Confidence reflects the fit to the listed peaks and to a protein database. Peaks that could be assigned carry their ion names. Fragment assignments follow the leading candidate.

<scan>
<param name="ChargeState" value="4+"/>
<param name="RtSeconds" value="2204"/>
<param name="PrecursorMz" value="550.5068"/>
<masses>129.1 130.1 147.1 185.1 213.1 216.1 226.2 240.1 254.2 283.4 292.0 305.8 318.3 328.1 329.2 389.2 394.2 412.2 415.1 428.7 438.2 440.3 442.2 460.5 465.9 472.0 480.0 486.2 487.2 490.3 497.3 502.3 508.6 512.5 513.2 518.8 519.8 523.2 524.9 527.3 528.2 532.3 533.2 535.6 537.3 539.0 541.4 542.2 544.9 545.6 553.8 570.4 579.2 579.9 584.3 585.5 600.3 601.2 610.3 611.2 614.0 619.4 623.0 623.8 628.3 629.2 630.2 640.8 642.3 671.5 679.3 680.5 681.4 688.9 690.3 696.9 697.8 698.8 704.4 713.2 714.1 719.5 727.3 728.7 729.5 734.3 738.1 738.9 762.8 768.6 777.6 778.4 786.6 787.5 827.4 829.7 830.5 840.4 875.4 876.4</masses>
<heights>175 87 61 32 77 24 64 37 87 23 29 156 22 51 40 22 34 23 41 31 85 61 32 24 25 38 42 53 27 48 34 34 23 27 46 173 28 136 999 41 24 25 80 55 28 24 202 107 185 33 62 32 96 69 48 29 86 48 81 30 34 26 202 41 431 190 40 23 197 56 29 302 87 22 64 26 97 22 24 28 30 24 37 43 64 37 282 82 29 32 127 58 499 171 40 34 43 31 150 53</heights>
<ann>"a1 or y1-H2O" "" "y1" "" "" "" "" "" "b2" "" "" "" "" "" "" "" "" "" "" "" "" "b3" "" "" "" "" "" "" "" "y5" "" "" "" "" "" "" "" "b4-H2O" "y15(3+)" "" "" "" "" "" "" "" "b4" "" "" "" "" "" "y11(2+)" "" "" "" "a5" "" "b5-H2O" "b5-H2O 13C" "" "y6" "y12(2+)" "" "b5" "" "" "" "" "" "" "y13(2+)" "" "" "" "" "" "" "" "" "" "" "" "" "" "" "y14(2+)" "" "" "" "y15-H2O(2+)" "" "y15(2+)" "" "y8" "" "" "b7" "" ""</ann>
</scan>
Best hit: RPWTSPDDSSQDHAEGASKK - 99%
Mods: none
Monoisotopic mass: 2197.9988 Da
Mass error: -0.3 ppm
Intensity explained: 49%
Backbone bonds with an ion: 12 of 19
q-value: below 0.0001
Source protein: SPOC domain-containing protein 1 (Spocd1, B1ASB6)
Location: 295-314
Measured neutral mass: 2197.998 Da
Residues the ladder does not order: R1-P2, S10-D12, H13-A14, G16-K19

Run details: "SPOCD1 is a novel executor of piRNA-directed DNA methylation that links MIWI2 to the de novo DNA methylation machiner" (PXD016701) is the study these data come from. Material from Mus musculus was analysed. Recorded for this sample: material: foetal testis; time: embryonic day 16.5; genotype: Spocd1 HA-tagged (Spocd1HA/+); treatment: benzonase; extract: anti-HA immunoprecipitation. The peptides result from digestion with trypsin. Precursors were fragmented using HCD; instrument: Orbitrap Fusion Lumos. Fragment tolerance: 0.5 m/z.